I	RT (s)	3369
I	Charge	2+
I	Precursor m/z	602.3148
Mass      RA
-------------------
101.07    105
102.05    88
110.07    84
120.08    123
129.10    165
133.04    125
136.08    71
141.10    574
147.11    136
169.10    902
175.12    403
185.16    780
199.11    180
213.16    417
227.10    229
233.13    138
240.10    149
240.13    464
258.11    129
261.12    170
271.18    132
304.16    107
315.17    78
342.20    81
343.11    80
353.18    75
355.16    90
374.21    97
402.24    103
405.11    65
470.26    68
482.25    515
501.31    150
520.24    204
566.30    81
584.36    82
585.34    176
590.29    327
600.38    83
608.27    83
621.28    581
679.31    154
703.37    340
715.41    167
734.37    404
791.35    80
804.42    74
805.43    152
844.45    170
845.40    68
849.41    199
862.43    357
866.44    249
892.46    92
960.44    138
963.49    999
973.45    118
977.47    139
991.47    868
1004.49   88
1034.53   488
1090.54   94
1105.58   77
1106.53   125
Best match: LVEQLTSEER, 99%
Elemental formula: C50H86N14O20; Precursor mass error: +0.6 ppm; Share of listed intensity explained: 33%; Neutral mass: 1202.615 Da; Order taken from the database: S7-E8
Interpreted peaks:
imm. Q	101.07
imm. E	102.05
y1	175.12
a2	185.16
b2	213.16
y2	304.16
b3	342.20
b4	470.26
y4	520.24
y5	621.28
y6	734.37
y7-NH3	845.40
y7	862.43
y8-H2O	973.45
y8	991.47
y9	1090.54
Likely interfering peptide: APAPYLSEAQR (2+), giving b2 169.10, b3 240.13, y5 590.29, y6 703.37, y7 866.44, y8 963.49, y9 1034.53

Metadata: Digestion was done with trypsin. How were the spectra acquired? On Orbitrap Exploris 480, using HCD.